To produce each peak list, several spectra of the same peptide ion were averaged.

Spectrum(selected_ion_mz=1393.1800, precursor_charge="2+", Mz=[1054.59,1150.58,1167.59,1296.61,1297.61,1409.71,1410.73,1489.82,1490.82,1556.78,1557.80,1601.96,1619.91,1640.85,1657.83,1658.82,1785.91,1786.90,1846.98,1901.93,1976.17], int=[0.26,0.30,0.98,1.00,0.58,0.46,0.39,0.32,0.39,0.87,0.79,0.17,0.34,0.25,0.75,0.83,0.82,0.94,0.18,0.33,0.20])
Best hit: TLIENLNSDKTFLENNQYTDEGVK
Confidence: very likely
Mods: none
Calculated mass: 2784.3454 Da
Intensity explained: 86%
Cleavages seen: 7 of 23
From protein: Phosphoethanolamine N-methyltransferase (PMT, Q8IDQ9)
Stretches of unproven order: T1-D9, Q17-K24
Explained peaks:
* 1150.58 = y10-NH3
* 1167.59 = y10
* 1296.61 = y11
* 1297.61 = y11 isotope
* 1409.71 = y12
* 1410.73 = y12 isotope
* 1489.82 = b13
* 1556.78 = y13
* 1557.80 = y13 isotope
* 1601.96 = b14-NH3
* 1640.85 = y14-NH3
* 1657.83 = y14
* 1658.82 = y14 isotope
* 1785.91 = y15
* 1786.90 = y15 isotope
* 1846.98 = b16

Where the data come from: The specimen is from Plasmodium falciparum. These are CID spectra. MS2 resolution: low (0.5 m/z tolerance).